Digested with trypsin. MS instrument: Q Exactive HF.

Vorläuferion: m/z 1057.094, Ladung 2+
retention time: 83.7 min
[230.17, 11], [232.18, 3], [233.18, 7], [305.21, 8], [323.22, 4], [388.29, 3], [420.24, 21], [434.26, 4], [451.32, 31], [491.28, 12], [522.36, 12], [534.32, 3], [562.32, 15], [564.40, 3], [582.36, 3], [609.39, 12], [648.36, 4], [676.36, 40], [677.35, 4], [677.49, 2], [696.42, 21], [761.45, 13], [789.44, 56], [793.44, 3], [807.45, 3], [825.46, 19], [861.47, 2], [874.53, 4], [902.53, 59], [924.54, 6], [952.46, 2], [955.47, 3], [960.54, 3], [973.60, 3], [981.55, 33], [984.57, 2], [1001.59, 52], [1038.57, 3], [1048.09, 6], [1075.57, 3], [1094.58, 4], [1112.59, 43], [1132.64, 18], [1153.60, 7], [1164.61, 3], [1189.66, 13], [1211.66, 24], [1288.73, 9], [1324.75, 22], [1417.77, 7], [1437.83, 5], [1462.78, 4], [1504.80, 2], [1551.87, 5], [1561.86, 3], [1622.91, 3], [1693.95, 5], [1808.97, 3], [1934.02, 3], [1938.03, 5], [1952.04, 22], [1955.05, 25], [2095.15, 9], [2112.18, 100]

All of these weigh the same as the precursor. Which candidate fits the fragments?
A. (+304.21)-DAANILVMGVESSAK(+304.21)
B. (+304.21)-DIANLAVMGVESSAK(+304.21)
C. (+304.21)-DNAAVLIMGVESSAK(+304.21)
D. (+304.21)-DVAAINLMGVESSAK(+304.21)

A. Tally of matched b and y ions: 26 for A, 19 for B, 19 for C and 17 for D.

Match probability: 0.99
Peak assignments:
mz,ion
305.21,tag ion
420.24,b1
451.32,y1
491.28,b2
522.36,y2
534.32,a3
562.32,b3
609.39,y3
648.36,a4
676.36,b4
696.42,y4
761.45,a5
789.44,b5
807.45,y5-18
825.46,y5
874.53,a6
902.53,b6
924.54,y6
973.60,a7
981.55,y7
984.57,b7-17
1001.59,b7
1048.09,prec-18(2+)
1094.58,y8-18
1112.59,y8
1132.64,b8
1189.66,b9
1211.66,y9
1288.73,b10
1324.75,y10
1417.77,b11
1437.83,y11
1504.80,b12
1551.87,y12
1622.91,y13
1693.95,y14